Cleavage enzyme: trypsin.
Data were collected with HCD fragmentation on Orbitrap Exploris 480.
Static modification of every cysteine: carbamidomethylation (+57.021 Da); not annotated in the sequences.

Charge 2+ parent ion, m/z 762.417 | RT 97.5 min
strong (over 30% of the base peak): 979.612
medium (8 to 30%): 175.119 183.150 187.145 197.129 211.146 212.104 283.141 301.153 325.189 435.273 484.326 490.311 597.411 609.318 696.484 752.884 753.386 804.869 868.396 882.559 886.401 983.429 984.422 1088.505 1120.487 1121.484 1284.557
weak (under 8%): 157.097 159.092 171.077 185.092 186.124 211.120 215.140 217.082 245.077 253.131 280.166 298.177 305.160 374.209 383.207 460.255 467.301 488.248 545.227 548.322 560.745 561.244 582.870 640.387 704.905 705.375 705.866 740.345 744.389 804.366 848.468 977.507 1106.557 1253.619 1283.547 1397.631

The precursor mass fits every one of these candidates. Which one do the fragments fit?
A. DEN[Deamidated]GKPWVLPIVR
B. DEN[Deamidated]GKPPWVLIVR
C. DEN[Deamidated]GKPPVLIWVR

Option A.

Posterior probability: 0.99
Peak labels: {"immonium W": 159.092, "y1": 175.119, "a2": 217.082, "b2": 245.077, "internal-N[Deamidated]GK": 301.153, "internal-PWV": 383.207, "y4-NH3": 467.301, "y4": 484.326, "y8++": 490.311, "b5": 545.227, "y10++": 582.870, "y5": 597.411, "y11++": 640.387, "y6": 696.484, "y12++": 704.905, "y7": 882.559, "y8": 979.612}